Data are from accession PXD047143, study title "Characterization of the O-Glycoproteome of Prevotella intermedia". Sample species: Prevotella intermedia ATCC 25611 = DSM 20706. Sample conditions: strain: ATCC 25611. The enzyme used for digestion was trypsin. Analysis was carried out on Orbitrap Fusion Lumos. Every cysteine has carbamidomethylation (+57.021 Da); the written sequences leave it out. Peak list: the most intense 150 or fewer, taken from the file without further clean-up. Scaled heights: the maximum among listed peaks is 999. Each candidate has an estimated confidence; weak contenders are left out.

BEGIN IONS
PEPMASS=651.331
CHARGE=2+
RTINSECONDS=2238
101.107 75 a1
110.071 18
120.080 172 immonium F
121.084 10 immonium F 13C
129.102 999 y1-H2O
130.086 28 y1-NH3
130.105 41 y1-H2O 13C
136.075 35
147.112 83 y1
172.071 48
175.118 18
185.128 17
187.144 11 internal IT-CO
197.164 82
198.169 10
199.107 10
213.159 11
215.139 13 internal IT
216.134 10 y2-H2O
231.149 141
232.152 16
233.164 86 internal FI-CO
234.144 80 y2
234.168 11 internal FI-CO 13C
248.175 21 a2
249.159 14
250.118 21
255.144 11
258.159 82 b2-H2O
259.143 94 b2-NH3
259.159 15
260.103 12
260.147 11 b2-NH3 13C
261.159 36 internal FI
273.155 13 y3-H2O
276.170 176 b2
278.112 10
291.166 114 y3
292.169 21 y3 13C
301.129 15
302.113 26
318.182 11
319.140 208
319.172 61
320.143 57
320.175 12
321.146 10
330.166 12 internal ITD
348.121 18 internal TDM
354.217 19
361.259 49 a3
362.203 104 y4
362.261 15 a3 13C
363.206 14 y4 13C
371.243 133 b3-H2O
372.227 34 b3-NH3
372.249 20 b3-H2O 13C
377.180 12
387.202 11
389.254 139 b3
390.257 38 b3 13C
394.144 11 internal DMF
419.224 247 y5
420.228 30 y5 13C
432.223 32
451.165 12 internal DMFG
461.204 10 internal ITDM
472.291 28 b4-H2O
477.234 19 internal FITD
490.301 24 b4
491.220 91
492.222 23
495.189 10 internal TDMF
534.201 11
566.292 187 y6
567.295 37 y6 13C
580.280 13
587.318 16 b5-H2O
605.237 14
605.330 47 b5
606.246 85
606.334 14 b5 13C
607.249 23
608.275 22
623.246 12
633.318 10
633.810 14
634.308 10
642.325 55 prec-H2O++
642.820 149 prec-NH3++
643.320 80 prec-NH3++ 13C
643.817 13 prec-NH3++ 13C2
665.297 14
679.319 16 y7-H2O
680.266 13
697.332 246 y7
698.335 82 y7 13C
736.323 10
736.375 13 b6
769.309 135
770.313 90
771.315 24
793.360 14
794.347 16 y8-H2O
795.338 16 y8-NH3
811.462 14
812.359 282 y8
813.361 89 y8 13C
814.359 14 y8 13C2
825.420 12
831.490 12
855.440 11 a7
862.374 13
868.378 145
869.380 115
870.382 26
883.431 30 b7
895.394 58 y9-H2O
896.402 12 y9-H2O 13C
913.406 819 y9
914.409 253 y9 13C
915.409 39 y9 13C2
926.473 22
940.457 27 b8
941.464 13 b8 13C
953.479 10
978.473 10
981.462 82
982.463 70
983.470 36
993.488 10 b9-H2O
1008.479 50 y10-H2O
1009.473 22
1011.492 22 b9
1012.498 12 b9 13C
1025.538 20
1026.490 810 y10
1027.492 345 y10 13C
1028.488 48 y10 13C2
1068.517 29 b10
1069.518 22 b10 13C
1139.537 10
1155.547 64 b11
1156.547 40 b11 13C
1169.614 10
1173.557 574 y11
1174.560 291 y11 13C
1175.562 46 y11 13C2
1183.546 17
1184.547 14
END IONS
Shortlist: {"KFITDMFGAGSK": "firm"}
Chemical formula: C59H92N14O17S | Intensity explained: 78% | Bonds covered: 11 of 11